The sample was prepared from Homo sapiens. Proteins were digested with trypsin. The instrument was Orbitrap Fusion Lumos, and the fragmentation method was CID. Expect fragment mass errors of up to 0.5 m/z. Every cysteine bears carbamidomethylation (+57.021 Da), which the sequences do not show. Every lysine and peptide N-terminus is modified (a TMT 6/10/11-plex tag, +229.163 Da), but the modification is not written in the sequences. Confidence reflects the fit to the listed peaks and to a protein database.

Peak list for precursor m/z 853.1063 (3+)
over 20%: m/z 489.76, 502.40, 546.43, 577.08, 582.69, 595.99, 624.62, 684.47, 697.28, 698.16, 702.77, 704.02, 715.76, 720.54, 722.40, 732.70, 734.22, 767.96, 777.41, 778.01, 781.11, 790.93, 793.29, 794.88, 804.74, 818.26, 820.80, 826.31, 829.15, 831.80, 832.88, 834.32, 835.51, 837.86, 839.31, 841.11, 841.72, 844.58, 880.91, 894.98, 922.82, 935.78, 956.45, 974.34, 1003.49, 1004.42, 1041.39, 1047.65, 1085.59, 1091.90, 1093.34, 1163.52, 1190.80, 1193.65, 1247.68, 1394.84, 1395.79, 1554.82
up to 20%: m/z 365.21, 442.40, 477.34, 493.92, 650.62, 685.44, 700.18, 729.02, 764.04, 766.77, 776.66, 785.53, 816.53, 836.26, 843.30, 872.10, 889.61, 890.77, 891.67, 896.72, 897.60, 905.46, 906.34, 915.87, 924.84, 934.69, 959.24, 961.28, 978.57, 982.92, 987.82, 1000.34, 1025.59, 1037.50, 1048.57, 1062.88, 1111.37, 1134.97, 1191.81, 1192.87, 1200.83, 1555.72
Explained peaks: y7 at 1003.49, b9^2 at 624.62, y7^2 at 502.40, b17^2 or b7 at 1091.90, y7 iso1 at 1004.42, b10^2 at 698.16, y4 at 720.54, b8 at 1190.80, b12^2 at 826.31, y10^2 at 684.47, b11 at 1554.82, y8 at 1163.52, y11^2 at 734.22, y5 at 777.41, b10 at 1394.84, b9 at 1247.68, b10 iso1 at 1395.79, b11^2 at 778.01, b2 at 442.40, b8 iso1 at 1191.81, b6 or y15^2 at 978.57, b15-H2O^2 at 959.24, b11 iso1 at 1555.72, y13^2 at 872.10
Peptide: VICVNYLVGFCPEGPSCK
Assignment confidence: confident
Chemical formula: C108[13C]8H183N25[15N]2O31S3; Precursor error: +1.0 ppm; Bond coverage: 10 of 17; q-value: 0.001; Protein's organism: Homo sapiens; Measured neutral mass: 2556.297 Da